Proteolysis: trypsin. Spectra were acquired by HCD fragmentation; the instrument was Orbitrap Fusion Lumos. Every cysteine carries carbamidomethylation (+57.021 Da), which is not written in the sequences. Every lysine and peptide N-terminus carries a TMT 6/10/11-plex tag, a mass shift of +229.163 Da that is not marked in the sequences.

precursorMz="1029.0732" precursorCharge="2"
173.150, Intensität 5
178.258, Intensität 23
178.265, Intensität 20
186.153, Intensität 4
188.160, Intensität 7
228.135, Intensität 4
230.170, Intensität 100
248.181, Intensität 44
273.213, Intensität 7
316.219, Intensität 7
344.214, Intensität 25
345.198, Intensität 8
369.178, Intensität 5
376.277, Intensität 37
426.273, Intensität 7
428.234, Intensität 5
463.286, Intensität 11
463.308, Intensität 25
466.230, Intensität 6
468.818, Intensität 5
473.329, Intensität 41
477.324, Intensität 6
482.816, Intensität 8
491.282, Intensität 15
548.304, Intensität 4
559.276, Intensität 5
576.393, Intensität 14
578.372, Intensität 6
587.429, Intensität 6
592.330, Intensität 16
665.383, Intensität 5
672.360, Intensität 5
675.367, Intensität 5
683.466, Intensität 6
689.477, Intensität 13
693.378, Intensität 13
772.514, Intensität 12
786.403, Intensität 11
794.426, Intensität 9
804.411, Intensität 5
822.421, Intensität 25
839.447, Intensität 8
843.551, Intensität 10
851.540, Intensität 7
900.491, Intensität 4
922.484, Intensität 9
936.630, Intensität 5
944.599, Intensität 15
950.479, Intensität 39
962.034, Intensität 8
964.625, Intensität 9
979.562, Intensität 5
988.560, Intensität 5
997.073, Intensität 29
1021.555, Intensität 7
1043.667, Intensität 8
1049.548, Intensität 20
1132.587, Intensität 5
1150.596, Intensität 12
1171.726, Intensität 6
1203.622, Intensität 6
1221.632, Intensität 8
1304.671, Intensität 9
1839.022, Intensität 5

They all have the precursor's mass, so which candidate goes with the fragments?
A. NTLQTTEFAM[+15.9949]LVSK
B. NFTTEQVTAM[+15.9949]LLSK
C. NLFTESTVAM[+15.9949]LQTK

It's B: NFTTEQVTAM[+15.9949]LLSK. Series b and y, matched ions: 3 for A, 13 for B and 3 for C.

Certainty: 99%
Ion assignments: y1 = 376.277 | y2 = 463.308 | y3 = 576.393 | y4 = 689.477 | b1 = 344.214 | b2 = 491.282 | b3 = 592.330 | b4 = 693.378 | b5 = 822.421 | b6 = 950.479 | b7 = 1049.548 | b8 = 1150.596 | b9 = 1221.632 | y5-CH4SO = 772.514 | y6-CH4SO = 843.551 | y7-CH4SO = 944.599 | y8-CH4SO = 1043.667 | y9-CH4SO = 1171.726 | b4-H2O = 675.367 | b5-H2O = 804.411 | b8-H2O = 1132.587 | b9-H2O = 1203.622 | b10-CH4SO = 1304.671 | a1 = 316.219 | a2 = 463.286 | a4 = 665.383 | a5 = 794.426 | a6 = 922.484 | a7 = 1021.555 | precursor-CH4SO++ = 997.073 | tag ion = 230.170